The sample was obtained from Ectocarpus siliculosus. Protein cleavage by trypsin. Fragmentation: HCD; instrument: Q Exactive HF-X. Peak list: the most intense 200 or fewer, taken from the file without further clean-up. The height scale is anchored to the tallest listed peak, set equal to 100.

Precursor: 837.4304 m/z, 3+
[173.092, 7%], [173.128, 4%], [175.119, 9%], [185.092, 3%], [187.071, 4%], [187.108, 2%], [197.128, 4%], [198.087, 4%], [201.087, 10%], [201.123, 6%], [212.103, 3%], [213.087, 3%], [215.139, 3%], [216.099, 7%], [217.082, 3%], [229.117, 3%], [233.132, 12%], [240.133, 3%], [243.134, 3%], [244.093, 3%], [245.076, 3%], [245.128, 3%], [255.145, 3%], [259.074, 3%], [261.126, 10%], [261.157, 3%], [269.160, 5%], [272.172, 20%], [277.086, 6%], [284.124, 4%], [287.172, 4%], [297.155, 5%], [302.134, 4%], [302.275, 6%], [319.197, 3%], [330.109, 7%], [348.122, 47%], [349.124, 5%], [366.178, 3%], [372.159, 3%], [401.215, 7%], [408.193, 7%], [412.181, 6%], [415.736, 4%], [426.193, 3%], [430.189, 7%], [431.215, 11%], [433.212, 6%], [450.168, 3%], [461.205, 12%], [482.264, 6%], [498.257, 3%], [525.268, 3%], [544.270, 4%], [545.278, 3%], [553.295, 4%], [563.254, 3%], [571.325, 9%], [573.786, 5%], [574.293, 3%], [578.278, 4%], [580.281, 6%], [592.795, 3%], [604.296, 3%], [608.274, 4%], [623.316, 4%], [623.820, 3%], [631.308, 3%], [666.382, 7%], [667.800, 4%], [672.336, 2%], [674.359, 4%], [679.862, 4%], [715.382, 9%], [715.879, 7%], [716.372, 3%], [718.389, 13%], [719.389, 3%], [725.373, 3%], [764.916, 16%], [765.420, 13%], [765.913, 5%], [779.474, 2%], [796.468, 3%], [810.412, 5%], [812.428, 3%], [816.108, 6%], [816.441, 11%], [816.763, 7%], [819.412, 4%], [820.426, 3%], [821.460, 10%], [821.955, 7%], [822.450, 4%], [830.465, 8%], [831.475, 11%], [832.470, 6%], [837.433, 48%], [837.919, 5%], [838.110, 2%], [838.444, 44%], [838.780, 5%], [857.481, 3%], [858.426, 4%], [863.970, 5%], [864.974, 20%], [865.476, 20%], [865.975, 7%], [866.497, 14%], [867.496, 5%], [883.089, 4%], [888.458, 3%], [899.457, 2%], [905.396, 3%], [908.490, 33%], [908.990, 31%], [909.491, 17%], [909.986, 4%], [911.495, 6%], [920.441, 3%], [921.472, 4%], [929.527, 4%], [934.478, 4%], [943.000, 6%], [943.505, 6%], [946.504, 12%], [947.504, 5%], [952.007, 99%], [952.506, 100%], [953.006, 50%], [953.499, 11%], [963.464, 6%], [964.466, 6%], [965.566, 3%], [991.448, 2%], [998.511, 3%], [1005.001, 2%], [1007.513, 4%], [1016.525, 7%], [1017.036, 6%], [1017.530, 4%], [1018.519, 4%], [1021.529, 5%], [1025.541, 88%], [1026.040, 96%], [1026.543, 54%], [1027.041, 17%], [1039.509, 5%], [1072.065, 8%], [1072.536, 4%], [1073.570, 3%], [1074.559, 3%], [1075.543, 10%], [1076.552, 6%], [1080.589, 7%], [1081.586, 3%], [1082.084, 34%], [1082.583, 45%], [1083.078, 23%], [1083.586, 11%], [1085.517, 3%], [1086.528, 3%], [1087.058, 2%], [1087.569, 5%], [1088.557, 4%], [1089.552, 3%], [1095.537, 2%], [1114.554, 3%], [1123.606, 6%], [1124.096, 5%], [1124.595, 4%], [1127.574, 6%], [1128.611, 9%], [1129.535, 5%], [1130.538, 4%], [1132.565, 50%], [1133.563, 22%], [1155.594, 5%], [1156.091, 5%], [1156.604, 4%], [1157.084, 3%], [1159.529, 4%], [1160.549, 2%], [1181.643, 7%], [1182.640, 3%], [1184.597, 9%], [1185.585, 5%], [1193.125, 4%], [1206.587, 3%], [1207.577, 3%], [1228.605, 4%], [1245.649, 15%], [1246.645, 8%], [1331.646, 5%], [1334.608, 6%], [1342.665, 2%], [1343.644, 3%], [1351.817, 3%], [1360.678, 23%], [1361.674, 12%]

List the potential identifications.
1) AEM(ox)LFSSSLVALVGSGDRPAFSPR, 0.99

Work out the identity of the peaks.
{"173.092": "a2", "173.128": "int(SL-CO)", "175.119": "y1", "185.092": "int(SP)", "201.087": "b2", "201.123": "int(SL)", "233.132": "int(M(ox)L-CO)", "245.128": "y4-NH3^2", "255.145": "y2-NH3", "259.074": "int(EM(ox)-H2O)", "261.126": "int(M(ox)L)", "272.172": "y2", "277.086": "int(EM(ox))", "284.124": "b3-CH4SO", "330.109": "b3-H2O", "348.122": "b3", "349.124": "b3 isotope", "408.193": "int(M(ox)LF)", "415.736": "y7^2", "433.212": "a4", "461.205": "b4", "573.786": "y11^2", "580.281": "a5", "608.274": "b5", "623.316": "y12^2", "623.820": "y12^2 isotope", "631.308": "b6-CH4SO", "674.359": "y6", "679.862": "y13^2", "715.382": "y14^2", "715.879": "y14^2 isotope", "764.916": "y15^2", "765.420": "y15^2 isotope", "821.460": "y16^2", "821.955": "y16^2 isotope", "822.450": "y16^2 2nd isotope", "830.465": "y7", "837.433": "precursor^3", "864.974": "y17^2", "865.476": "y17^2 isotope", "865.975": "y17^2 2nd isotope", "908.490": "y18^2", "908.990": "y18^2 isotope", "909.491": "y18^2 2nd isotope", "909.986": "y18^2 3rd isotope", "943.000": "y19-H2O^2", "943.505": "y19-H2O^2 isotope", "952.007": "y19^2", "952.506": "y19^2 isotope", "953.006": "y19^2 2nd isotope", "953.499": "y19^2 3rd isotope", "1016.525": "y20-H2O^2", "1017.036": "y20-H2O^2 isotope", "1017.530": "b10-CH4SO", "1025.541": "y20^2", "1026.040": "y20^2 isotope", "1026.543": "y20^2 2nd isotope", "1027.041": "y20^2 3rd isotope", "1073.570": "y21-NH3^2", "1082.084": "y21^2", "1082.583": "y21^2 isotope", "1083.078": "y21^2 2nd isotope", "1083.586": "y21^2 3rd isotope", "1088.557": "b11-CH4SO", "1089.552": "b11-CH4SO isotope", "1123.606": "y22-CH4SO^2", "1129.535": "y11-NH3", "1130.538": "y11-NH3 isotope", "1155.594": "y22^2", "1156.091": "y22^2 isotope", "1228.605": "y12-NH3"}
Apparently also in the isolation window: VGAIRDALDSEGFTDVSILAYTAK (3+), giving y3 319.197, y4 482.264, y5 553.295, y6 666.382, b8 796.468, y8 866.497, b9 911.495, y9 965.566, y10 1080.589, b11 1127.574, y11 1181.643, b12 1184.597